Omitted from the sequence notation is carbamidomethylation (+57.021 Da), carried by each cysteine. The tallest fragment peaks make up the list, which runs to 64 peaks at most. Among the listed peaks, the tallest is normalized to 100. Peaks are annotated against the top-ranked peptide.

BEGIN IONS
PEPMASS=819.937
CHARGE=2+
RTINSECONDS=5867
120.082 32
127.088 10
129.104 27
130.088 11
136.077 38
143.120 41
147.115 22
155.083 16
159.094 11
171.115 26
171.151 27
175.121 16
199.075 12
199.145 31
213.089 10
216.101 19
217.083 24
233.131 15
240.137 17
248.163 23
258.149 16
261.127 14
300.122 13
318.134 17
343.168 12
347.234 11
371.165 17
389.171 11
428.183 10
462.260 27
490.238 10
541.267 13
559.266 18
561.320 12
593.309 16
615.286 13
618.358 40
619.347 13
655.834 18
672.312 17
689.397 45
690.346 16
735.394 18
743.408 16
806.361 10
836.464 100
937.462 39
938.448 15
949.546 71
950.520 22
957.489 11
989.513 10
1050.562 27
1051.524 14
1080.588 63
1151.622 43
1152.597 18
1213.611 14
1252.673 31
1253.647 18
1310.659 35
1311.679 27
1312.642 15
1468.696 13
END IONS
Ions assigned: F immonium = 120.082, y1-18 = 129.104, y1-17 = 130.088, a2 = 143.120, y1 = 147.115, b2 = 171.115, internal SE-18 = 199.075, internal SE = 217.083, b3-18 = 240.137, y2 = 248.163, b3 = 258.149, internal SET-18 = 300.122, internal SET = 318.134, y3 = 347.234, internal SETA = 389.171, y4 = 462.260, b6-18 = 541.267, y6 = 618.358, b7-18 = 672.312, y7 = 689.397, y8 = 836.464, y9 = 949.546, y10 = 1080.588, y11 = 1151.622, y12 = 1252.673
Suggested sequence: GISETAMIFAGVDVTK (prob. 99%)
Chemical formula: C72H119N17O24S; Calculated mass: 1637.8335 Da; Bond coverage: 13 of 15; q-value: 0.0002; Source protein: Succinate dehydrogenase [ubiquinone] flavoprotein subunit, mitochondrial (SDHA, P31040); Taxon: Homo sapiens; Peptide ends: one end was not made by the enzyme; Order not shown by the fragments: G1-I2, G11-V12

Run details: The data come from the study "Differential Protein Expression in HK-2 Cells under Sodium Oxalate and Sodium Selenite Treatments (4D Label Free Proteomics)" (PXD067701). The sample was obtained from Homo sapiens. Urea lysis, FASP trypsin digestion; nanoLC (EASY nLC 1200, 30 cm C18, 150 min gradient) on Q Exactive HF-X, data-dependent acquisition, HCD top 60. Conditions of this sample: strain: HK-2; material: cells; treatment: sodium oxalate. Digestion of the proteins employed trypsin. Fragment ions were generated by HCD.